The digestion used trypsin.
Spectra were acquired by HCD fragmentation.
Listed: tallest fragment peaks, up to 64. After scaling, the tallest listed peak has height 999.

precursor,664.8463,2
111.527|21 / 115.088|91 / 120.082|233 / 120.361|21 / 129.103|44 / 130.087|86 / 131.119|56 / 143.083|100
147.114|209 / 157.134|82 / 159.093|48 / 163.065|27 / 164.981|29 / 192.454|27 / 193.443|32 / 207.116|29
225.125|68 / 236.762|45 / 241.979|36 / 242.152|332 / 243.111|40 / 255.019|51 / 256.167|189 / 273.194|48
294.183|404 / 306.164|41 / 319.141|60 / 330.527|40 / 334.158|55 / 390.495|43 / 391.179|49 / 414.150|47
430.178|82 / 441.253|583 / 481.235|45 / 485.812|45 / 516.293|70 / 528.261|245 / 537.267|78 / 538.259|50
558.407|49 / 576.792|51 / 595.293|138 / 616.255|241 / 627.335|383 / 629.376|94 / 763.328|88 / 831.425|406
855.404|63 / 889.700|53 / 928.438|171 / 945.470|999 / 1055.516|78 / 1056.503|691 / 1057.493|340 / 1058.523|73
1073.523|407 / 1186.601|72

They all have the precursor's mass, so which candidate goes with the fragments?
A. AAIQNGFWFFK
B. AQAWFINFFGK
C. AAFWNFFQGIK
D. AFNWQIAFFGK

The answer is A, AAIQNGFWFFK.

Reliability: 0.99
What each peak is: y1 at 147.11; y2 at 294.18; y3 at 441.25; y4 at 627.34; y6 at 831.43; y7 at 945.47; y8 at 1073.52; y8++ at 537.27; y9 at 1186.60; b2 at 143.08; b3 at 256.17; y1-H2O at 129.10; y1-NH3 at 130.09; y7-NH3 at 928.44; y8-NH3 at 1056.50; a2 at 115.09; int(IQ) at 242.15; int(QN) at 243.11; int(FW-CO) at 306.16; int(NGF) at 319.14; int(FW) at 334.16; int(GFW) at 391.18; imm. F at 120.08; imm. W at 159.09